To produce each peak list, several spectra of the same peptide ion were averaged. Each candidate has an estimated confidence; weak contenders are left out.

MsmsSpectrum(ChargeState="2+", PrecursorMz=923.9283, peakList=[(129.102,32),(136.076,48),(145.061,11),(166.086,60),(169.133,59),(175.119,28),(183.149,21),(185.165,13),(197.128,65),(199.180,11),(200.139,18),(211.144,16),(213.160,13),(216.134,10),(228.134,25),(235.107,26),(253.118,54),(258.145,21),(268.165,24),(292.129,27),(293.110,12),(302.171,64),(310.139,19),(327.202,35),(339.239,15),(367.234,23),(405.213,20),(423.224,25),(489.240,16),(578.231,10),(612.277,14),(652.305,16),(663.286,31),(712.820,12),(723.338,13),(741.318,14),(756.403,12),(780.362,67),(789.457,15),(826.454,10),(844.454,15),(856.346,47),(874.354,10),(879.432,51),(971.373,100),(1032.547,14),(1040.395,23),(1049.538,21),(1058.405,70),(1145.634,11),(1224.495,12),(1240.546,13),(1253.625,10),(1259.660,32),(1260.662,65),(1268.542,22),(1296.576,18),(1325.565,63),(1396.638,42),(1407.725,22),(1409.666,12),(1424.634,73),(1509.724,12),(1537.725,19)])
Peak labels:
166.086  y1
253.118  y2
310.139  y3
423.224  y4
789.457  y8
612.277  b4
741.318  b5
856.346  b6
971.373  b7
1058.405  b8
578.231  b9^2
1268.542  b10
1325.565  b11
663.286  b11^2
1424.634  b12
712.820  b12^2
1537.725  b13
235.107  y2-H2O
292.129  y3-H2O
405.213  y4-H2O
1040.395  b8-H2O
1240.546  a10
1396.638  a12
1509.724  a13
145.061  int. GS
183.149  int. PL-CO
185.165  int. VI-CO
211.144  int. PL
213.160  int. VI
258.145  int. IGS
268.165  int. PLG
293.110  int. YE
327.202  int. GVIG
367.234  int. PLGV
136.076  imm. Y
Proposed sequence: YRYEEDN(+0.98)SPLGVIGSF, 0.99
PTMs: deamidation on N7
Elemental formula: C83H119N19O29
Share of listed intensity explained: 58%
Bonds covered: 12 of 15
From protein: Outer membrane protein X (ompX, P0A917)
Residues: 51-66
Taxon: Escherichia coli
Order not shown by the fragments: Y1-E4

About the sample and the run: The sample analysed here came from Escherichia coli. Precursor fragmentation: HCD.